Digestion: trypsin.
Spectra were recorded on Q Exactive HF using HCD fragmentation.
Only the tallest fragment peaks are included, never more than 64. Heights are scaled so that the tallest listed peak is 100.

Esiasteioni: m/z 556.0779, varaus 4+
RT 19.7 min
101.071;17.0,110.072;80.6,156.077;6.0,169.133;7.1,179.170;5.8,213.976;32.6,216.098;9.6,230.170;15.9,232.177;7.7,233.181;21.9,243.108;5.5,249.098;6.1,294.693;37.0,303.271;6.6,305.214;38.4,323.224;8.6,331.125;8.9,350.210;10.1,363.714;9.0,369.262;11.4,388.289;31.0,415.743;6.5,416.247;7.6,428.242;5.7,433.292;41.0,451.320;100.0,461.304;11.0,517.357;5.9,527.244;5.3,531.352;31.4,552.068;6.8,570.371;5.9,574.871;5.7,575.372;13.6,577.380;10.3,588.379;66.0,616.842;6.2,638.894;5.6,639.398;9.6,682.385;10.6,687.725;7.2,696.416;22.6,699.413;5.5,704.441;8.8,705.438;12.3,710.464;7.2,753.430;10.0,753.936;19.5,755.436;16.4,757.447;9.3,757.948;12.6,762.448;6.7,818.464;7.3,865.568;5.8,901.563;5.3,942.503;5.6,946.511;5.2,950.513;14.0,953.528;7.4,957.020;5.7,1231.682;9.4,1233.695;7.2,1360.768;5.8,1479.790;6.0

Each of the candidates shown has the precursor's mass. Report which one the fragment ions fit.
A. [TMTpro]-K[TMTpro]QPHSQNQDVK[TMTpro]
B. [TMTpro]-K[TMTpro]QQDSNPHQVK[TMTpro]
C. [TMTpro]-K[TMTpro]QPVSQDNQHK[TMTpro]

The answer is C.

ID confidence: very strong, 99%
Peak annotations:
ion	m/z
immonium Q	101.071
immonium H	110.072
internal-SQ	216.098
internal-NQ	243.108
y2²⁺	294.693
cleaved tag	305.214
internal-SQD	331.125
y3-NH3²⁺	350.210
b1²⁺	369.262
y4²⁺	415.743
b2²⁺	433.292
y1	451.320
internal-PVSQD	527.244
b4²⁺	531.352
y2-H2O	570.371
b5²⁺	574.871
y2	588.379
b6²⁺	638.894
b7²⁺	696.416
y3-NH3	699.413
b8²⁺	753.430
b2	865.568